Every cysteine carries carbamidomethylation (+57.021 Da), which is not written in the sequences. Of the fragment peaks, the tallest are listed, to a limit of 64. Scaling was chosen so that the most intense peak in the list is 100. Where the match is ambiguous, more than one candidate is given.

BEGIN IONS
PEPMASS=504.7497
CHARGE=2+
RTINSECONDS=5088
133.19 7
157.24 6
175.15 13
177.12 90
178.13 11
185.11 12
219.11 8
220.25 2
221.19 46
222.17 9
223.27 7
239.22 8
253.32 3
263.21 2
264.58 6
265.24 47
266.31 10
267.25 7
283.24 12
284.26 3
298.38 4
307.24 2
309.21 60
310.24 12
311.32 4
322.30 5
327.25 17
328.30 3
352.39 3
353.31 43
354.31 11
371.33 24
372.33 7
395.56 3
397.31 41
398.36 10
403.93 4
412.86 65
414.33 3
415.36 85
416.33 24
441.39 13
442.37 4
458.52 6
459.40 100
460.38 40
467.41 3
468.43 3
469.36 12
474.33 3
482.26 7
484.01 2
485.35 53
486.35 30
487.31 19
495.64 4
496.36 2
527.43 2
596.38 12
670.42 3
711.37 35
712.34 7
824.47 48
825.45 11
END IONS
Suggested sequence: ALLDNCFR (confidence 0.99)
Mods: only the fixed ones
Molecular formula: C43H69N13O13S
Theoretical neutral mass: 1007.4859 Da
Precursor mass error: -1.0 ppm
Source protein: Interleukin-34 (IL34, Q6ZMJ4)
Protein positions: 163-170
Organism: Homo sapiens
Residues whose order the peaks leave open: none
Peak assignments: 175.15 = y1 | 185.11 = b2 | 298.38 = b3 | 322.30 = y2 | 412.86 = y6^2+ | 469.36 = y7^2+ | 482.26 = y3 | 527.43 = b5 | 596.38 = y4 | 670.42 = b6-NH3 | 711.37 = y5 | 712.34 = y5 isotope | 824.47 = y6 | 825.45 = y6 isotope

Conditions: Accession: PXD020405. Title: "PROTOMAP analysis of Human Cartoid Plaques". The sample analysed here came from Homo sapiens. Experimental condition: material: carotid atherosclerotic plaque tissue; clinical group: carotid atherosclerosis; method: SDS-PAGE in-gel tryptic digest, label-free LC-MS/MS; fraction: gel band 15. Proteolysis: trypsin. MS/MS fragmentation: CID. Expect fragment mass errors of up to 0.5 m/z.